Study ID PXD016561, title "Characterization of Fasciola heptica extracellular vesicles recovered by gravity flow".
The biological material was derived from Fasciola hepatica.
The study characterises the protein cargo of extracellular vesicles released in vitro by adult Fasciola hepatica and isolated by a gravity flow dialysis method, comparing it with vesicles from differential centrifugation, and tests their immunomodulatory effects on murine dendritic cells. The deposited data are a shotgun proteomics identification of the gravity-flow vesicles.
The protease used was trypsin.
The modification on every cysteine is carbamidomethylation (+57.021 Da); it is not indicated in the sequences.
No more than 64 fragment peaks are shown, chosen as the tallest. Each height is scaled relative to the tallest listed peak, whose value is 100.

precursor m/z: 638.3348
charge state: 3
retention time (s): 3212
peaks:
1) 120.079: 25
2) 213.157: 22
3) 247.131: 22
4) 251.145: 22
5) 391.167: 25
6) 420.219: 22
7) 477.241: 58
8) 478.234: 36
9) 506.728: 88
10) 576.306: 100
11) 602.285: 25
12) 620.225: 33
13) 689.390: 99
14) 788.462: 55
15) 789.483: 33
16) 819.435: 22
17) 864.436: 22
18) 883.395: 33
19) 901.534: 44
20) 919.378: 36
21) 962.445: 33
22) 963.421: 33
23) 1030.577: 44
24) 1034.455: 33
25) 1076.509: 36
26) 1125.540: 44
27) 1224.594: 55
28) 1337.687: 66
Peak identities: 213.157 int IV | 391.167 b3 | 420.219 y4 | 477.241 y5 | 506.728 b8(2+) | 576.306 y6 | 689.390 y7 | 788.462 y8 | 819.435 b15(2+) | 883.395 b7 | 901.534 y9 | 1030.577 y10 | 1125.540 b9 | 1224.594 b10 | 1337.687 b11
Call: M(+15.99)DKNQIHEIVLVGGSTR, 0.98
Calculated mass: 1911.9836 Da | Precursor mass error: -0.6 ppm | Explained intensity: 67% | Bond coverage: 9 of 16 | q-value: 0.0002 | Source protein: Heat shock protein 70 (HSP70, B1NI98) | Protein positions: 323-339 | Protein's organism: Fasciola hepatica | Order not shown by the fragments: M1-K3, N4-H7, G14-S15, T16-R17